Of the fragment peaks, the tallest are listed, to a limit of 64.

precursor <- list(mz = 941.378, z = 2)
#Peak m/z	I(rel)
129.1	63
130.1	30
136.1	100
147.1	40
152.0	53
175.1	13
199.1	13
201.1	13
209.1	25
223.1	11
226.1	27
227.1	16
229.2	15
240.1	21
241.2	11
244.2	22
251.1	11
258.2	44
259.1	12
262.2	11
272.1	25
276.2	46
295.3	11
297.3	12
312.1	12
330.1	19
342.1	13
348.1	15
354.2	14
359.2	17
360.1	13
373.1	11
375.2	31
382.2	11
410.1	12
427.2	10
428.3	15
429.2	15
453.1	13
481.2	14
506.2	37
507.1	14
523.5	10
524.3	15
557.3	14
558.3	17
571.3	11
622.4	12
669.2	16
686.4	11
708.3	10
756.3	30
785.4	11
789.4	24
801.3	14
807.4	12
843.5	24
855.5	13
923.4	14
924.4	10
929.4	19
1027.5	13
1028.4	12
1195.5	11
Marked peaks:
147.1	y_1
276.2	y_2
375.2	y_3
506.2	y_4
669.2	y_5
756.3	y_6
855.5	y_7
244.2	b_2
359.2	b_3
129.1	y_1-H2O
258.2	y_2-H2O
226.1	b_2-H2O
342.1	b_3-NH3
801.3	b_7-H3PO4
929.4	b_8-H3PO4
558.3	b_10-H3PO4 2+
428.3	b_4-H3PO4 or y_7 2+
557.3	b_5-H3PO4 or y_9 2+
136.1	immonium Y
507.1	y_4 isotope
Best hit: DKDS(+79.97)EDEQVSYMVEK (0.80); DKDSEDEQVS(+79.97)YMVEK (0.15)
Protein: E3 ubiquitin-protein ligase DZIP3 (Dzip3, Q7TPV2) | Residues: 672-686 | Taxon: Mus musculus | Observed mass: 1880.741 Da

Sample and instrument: Sample origin: Mus musculus. The peptides were measured on Orbitrap Fusion Lumos. Fragment tolerance: 0.5 m/z.